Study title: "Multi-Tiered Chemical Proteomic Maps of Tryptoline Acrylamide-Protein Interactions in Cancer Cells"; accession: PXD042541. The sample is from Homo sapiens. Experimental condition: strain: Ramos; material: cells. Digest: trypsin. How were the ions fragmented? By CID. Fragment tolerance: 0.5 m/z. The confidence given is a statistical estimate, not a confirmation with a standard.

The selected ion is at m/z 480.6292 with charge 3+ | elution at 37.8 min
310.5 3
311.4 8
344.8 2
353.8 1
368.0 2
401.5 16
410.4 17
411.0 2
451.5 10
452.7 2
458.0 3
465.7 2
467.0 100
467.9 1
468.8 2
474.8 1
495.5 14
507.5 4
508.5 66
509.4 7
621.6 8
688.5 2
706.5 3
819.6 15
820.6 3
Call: [+304.2071]-EQGSLLGK[+304.2071], firm, 99%
Mods: a TMTpro tag on the N-terminus and a TMTpro tag on K8
Calculated mass: 1438.8641 Da
Precursor error: +1.2 ppm
Bond coverage: 4 of 7
Protein match: Multifunctional protein CAD (CAD, P27708)
Position in protein: 130-137
Fragment annotation: 311.4: y3^2+; 368.0: y4^2+; 401.5: b5-H2O^2+; 410.4: b5^2+; 451.5: y1; 452.7: y1 isotope; 458.0: b6-H2O^2+; 467.0: b6^2+; 508.5: y2; 509.4: y2 isotope; 621.6: y3; 688.5: b4-H2O; 706.5: b4; 819.6: b5; 820.6: b5 isotope